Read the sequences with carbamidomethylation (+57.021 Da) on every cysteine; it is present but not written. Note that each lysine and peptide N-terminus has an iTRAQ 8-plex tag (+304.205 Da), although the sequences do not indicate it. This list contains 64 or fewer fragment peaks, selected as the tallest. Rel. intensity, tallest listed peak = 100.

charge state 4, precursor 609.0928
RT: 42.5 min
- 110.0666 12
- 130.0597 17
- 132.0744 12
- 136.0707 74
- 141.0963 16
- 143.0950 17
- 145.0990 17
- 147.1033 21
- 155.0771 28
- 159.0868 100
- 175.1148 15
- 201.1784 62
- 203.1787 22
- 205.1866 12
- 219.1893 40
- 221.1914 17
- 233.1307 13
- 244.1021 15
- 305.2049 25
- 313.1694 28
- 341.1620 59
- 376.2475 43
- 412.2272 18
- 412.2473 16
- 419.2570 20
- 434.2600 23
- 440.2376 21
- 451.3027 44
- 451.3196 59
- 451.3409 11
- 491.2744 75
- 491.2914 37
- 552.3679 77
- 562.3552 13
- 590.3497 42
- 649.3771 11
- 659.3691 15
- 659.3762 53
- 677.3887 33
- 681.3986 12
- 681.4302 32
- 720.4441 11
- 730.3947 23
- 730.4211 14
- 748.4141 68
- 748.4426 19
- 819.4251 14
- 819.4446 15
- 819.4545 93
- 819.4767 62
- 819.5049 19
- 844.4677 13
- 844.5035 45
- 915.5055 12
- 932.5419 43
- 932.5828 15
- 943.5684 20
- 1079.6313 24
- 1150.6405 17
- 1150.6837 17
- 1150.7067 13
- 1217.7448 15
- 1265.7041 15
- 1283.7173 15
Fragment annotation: y1 +K at 451.3196; y2 +T at 552.3679; y3 +E at 681.3986; y4 +Y at 844.4677; y8 at 1283.7173; b1 +A at 376.2475; b2 +D at 491.2744; b3 +V at 590.3497; b4 +S at 677.3887; b5 +A at 748.4141; b6 +A at 819.4545; b7 +I at 932.5419; b9 +FA at 1150.6405; y8-18 at 1265.7041; b4-18 at 659.3691; b5-18 at 730.3947; a3 at 562.3552; internal PGW at 341.1620
Candidate: ADVSAAIFAPGWVYETK
Est. probability: 99%
Alternative assignments: nothing close
Formula: C100[13C]14H173N25[15N]2O31 | Calculated monoisotopic mass: 2432.3201 Da | Precursor error: +9.0 ppm | Share of listed intensity explained: 38% | Cleavages seen: 12 of 16 | Precursor neutral mass: 2432.342 Da | Order not shown by the fragments: F8-A9, P10-V13

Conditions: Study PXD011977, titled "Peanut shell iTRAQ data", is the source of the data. The analysed material came from Arachis hypogaea. Enzyme used for proteolysis: trypsin. Note that the instrument was TripleTOF 5600.